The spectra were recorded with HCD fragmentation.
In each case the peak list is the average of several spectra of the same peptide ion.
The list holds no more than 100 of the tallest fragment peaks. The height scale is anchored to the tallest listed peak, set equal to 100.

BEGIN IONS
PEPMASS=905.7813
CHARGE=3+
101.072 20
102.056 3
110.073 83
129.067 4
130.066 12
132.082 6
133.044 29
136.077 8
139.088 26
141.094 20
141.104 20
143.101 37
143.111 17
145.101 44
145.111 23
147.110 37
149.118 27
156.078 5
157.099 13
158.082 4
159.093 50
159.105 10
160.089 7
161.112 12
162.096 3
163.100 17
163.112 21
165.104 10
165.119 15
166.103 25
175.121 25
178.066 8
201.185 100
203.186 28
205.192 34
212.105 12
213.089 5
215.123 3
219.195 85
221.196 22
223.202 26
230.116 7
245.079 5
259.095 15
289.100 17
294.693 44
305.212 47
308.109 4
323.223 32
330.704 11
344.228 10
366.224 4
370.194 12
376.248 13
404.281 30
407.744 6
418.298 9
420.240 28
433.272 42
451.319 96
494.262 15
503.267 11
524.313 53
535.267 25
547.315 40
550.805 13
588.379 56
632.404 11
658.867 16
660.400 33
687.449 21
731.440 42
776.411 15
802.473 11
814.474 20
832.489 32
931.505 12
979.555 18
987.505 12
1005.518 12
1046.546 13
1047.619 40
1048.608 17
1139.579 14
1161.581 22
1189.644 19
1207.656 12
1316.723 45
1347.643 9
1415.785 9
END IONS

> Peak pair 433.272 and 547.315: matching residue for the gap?
Difference 114.043, in line with asparagine (N) (residue mass 114.043).

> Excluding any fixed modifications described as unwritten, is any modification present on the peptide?
Yes, modified as follows: an iTRAQ 8-plex tag on the N-terminus, carbamidomethylation on C7, deamidation on N14 and an iTRAQ 8-plex tag on K17.

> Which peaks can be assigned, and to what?
451.319 is y1+; 110.073 is immonium H; 588.379 is y2+; 159.093 is immonium W; 305.212 is whole tag; 294.693 is y2++; 731.440 is b4+; 433.272 is b1+; 547.315 is b2+; 660.400 is b3+; 832.489 is b5+; 133.044 is immonium C(cam); 1161.581 is y7+; 687.449 is y3+; 814.474 is b5-H2O+; 101.072 is immonium Q; 979.555 is b6+; 1139.579 is b7+; 1046.546 is y6+; 931.505 is y5+; 802.473 is y4+; 632.404 is a3+; 344.228 is y3++; 1347.643 is y8+; 102.056 is immonium E

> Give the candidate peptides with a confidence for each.
[iTRAQ8plex]-QNLATFC[Carbamidomethyl]QTWDDEN[Deamidated]VHK[iTRAQ8plex] (very high)

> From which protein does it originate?
Glutamate decarboxylase alpha (gadA, P69908), residues 58 to 74; the same sequence is also encoded elsewhere (other genes: 1).